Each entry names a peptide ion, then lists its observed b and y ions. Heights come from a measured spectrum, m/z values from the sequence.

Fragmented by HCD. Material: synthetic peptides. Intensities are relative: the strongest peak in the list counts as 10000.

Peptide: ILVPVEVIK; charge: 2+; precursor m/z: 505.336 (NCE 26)
147.113; 200 <y1>
227.175; 7900 <b2>
260.197; 100 <y2>
326.244; 1400 <b3>
342.718; 1899 <y6(2+)>
359.265; 200 <y3>
392.252; 1700 <y7(2+)>
488.308; 100 <y4>
587.376; 200 <y5>
684.429; 10000 <y6>
783.497; 4399 <y7>
896.582; 800 <y8>

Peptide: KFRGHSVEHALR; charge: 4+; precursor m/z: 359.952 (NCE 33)
175.119; 4800 <y1>
180.124; 100 <y3(2+)>
248.653; 4299 <y4(2+)>
288.203; 3701 <y2>
313.174; 600 <y5(2+)>
313.680; 800 <b5(2+)>
316.839; 100 <y8(3+)>
357.196; 600 <b6(2+)>
359.240; 10000 <y3>
362.709; 400 <y6(2+)>
387.879; 300 <y10(3+)>
406.225; 900 <y7(2+)>
406.730; 900 <b7(2+)>
436.902; 3899 <y11(3+)>
471.251; 800 <b8(2+)>
474.754; 200 <y8(2+)>
496.299; 4099 <y4>
503.265; 300 <y9(2+)>
625.342; 2800 <y5>
626.352; 1000 <b5>
724.410; 400 <y6>
811.442; 300 <y7>
812.453; 200 <b7>

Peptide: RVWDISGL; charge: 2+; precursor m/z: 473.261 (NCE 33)
132.102; 3501 <y1>
189.123; 3701 <y2>
256.177; 300 <b2>
276.155; 900 <y3>
379.203; 200 <b6(2+)>
442.256; 500 <b3>
557.283; 10000 <b4>
670.367; 2600 <b5>
757.399; 2400 <b6>
814.421; 2500 <b7>

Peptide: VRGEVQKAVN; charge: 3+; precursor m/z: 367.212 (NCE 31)
133.061; 5400 <y1>
221.624; 500 <b4(2+)>
232.129; 600 <y2>
256.177; 900 <b2>
313.198; 500 <b3>
431.261; 2000 <y4>
434.754; 2700 <b8(2+)>
442.241; 10000 <b4>
484.288; 800 <b9(2+)>
541.309; 3000 <b5>
559.320; 800 <y5>
669.368; 2900 <b6>
797.463; 800 <b7>

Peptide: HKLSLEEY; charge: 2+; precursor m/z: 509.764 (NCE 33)
182.081; 10000 <y1>
266.161; 1600 <b2>
290.184; 100 <b5(2+)>
311.124; 500 <y2>
354.706; 700 <b6(2+)>
379.245; 2200 <b3>
419.227; 900 <b7(2+)>
440.166; 200 <y3>
466.277; 1100 <b4>
579.361; 1500 <b5>
708.404; 3701 <b6>
837.446; 3201 <b7>

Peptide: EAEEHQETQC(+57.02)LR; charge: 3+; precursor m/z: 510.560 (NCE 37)
175.119; 4788 <y1>
201.087; 2874 <b2>
288.203; 2766 <y2>
330.130; 1064 <b3>
448.234; 10000 <y3>
536.254; 1809 <y8(2+)>
576.292; 8296 <y4>
665.296; 425 <y10(2+)>
677.340; 4255 <y5>
700.815; 319 <y11(2+)>
724.290; 319 <b6>
806.383; 3298 <y6>
934.441; 3831 <y7>
1071.500; 425 <y8>

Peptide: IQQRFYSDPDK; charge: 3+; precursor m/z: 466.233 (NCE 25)
147.113; 800 <y1>
242.150; 1400 <b2>
262.140; 400 <y2>
263.658; 200 <b4(2+)>
337.193; 100 <b5(2+)>
359.193; 6201 <y3>
418.724; 200 <b6(2+)>
474.219; 200 <y4>
514.246; 500 <y8(2+)>
519.754; 800 <b8(2+)>
561.251; 1000 <y5>
578.275; 8101 <y9(2+)>
625.794; 100 <b10(2+)>
642.304; 10000 <y10(2+)>
673.378; 300 <b5>
724.315; 400 <y6>
836.441; 100 <b6>
871.383; 200 <y7>
1038.500; 200 <b8>

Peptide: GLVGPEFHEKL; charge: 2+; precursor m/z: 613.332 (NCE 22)
171.113; 2200 <b2>
260.197; 1100 <y2>
270.181; 2200 <b3>
327.203; 1801 <b4>
389.239; 800 <y3>
450.235; 1100 <y7(2+)>
478.745; 5000 <y8(2+)>
526.298; 600 <y4>
528.280; 10000 <y9(2+)>
547.785; 2100 <b10(2+)>
553.298; 200 <b6>
673.367; 500 <y5>
700.366; 300 <b7>
802.409; 200 <y6>
837.425; 1000 <b8>
899.462; 3999 <y7>
956.484; 8501 <y8>
966.468; 1200 <b9>
1055.552; 1500 <y9>

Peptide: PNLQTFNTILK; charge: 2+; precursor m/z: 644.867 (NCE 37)
147.113; 3501 <y1>
212.103; 10000 <b2>
260.197; 3301 <y2>
325.187; 3301 <b3>
373.281; 800 <y3>
453.246; 1801 <b4>
474.329; 800 <y4>
554.293; 700 <b5>
588.372; 800 <y5>
701.362; 600 <b6>
735.440; 1000 <y6>
815.405; 700 <b7>
836.488; 1899 <y7>
916.452; 900 <b8>
964.546; 1000 <y8>
1077.630; 800 <y9>
1191.673; 500 <y10>

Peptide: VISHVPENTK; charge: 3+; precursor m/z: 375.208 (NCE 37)
147.113; 1801 <y1>
213.160; 300 <b2>
219.129; 200 <b4(2+)>
248.160; 1801 <y2>
294.653; 400 <y5(2+)>
317.190; 200 <b6(2+)>
344.187; 800 <y6(2+)>
362.203; 3501 <y3>
412.717; 400 <y7(2+)>
437.251; 900 <b4>
491.246; 1400 <y4>
588.299; 10000 <y5>
687.367; 2100 <y6>

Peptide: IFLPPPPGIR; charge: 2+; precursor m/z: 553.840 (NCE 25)
261.160; 3000 <b2>
270.169; 200 <y5(2+)>
318.695; 600 <y6(2+)>
367.221; 10000 <y7(2+)>
374.244; 700 <b3>
423.763; 1000 <y8(2+)>
539.330; 300 <y5>
636.383; 1100 <y6>
733.436; 3501 <y7>
846.520; 400 <y8>